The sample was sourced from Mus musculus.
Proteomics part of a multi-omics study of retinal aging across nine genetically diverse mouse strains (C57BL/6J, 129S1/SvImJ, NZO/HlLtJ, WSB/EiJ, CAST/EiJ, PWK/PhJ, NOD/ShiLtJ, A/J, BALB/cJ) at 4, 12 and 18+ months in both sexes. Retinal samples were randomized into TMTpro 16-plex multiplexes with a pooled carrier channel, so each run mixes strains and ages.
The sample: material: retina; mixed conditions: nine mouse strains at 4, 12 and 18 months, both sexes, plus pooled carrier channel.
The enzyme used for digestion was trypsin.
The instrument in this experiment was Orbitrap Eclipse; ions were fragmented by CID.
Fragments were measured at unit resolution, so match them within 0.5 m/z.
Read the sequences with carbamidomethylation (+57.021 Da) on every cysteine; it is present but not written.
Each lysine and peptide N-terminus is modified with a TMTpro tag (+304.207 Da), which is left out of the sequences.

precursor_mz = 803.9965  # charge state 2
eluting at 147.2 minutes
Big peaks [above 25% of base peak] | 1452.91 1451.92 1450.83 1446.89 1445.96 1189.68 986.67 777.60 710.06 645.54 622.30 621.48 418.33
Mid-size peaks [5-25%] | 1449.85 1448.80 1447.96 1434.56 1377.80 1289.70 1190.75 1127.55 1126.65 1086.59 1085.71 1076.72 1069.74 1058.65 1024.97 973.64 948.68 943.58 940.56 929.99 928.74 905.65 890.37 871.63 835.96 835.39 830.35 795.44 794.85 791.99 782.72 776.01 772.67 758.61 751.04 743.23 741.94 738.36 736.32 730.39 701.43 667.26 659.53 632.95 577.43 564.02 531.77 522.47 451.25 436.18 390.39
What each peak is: 522.47 is y4, 621.48 is y5 +V, 736.32 is y6 +D, 835.39 is y7 +V, 948.68 is y8 +L, 1076.72 is y9 +Q, 1189.68 is y10 +L, 418.33 is b1 +I, 659.53 is b3 +LQ, 772.67 is b4 +L, 871.63 is b5 +V, 986.67 is b6 +D, 1085.71 is b7 +V, 1058.65 is y9-H2O, 390.39 is a1, 622.30 is y5 13C, 1086.59 is b7 13C, 1190.75 is y10 13C
Best candidate: ILQLVDVFVTR
Probability correct: 99%
Formula: C69[13C]7H128N16[15N]2O19
Share of listed intensity explained: 42%
Backbone bonds with an ion: 7 of 10
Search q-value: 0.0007
Taxon: Mus musculus
Observed mass: 1605.978 Da